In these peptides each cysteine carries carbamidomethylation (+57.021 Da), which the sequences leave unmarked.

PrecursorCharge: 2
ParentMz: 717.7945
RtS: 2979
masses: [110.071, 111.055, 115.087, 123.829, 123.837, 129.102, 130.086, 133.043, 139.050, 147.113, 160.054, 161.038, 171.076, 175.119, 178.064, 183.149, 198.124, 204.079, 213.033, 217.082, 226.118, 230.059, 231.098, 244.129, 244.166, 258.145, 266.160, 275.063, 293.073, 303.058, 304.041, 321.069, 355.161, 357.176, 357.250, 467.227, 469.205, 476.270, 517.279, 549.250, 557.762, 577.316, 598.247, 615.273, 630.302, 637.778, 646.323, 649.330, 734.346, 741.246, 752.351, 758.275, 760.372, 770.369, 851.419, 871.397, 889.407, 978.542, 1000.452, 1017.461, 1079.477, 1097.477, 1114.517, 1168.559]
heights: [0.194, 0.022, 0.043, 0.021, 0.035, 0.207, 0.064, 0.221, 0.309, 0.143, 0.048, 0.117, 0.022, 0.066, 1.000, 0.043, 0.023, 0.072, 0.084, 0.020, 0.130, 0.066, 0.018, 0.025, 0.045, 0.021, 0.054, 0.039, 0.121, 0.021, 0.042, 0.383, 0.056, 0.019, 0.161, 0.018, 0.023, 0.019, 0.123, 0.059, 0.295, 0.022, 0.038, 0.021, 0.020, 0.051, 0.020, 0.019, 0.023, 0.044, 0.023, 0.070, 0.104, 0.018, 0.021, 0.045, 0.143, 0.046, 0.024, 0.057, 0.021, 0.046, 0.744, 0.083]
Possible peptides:
- CCPQENECPLK - 99%
Modified residues: only the fixed ones; Monoisotopic mass: 1433.5738 Da; Share of listed intensity explained: 53%; Backbone bonds with an ion: 9 of 10; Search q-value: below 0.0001; Protein's organism: Nematostella vectensis
Interpreted peaks:
- 147.113: y1
- 357.250: y3
- 517.279: y4
- 646.323: y5
- 760.372: y6
- 889.407: y7
- 1017.461: y8
- 1114.517: y9
- 557.762: y9++
- 637.778: y10++
- 321.069: b2
- 129.102: y1-H2O
- 130.086: y1-NH3
- 871.397: y7-H2O
- 549.250: y9-NH3++
- 303.058: b2-H2O
- 133.043: a1
- 293.073: a2
- 198.124: int PQ-CO
- 226.118: int PQ
- 355.161: int PQE
- 469.205: int PQEN
- 598.247: int PQENE
- 758.275: int PQENEC

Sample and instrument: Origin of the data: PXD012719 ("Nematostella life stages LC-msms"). Organism of origin: Nematostella vectensis. Proteins were subjected to digestion with trypsin. The fragmentation method was HCD, and the measurements were made on Q Exactive.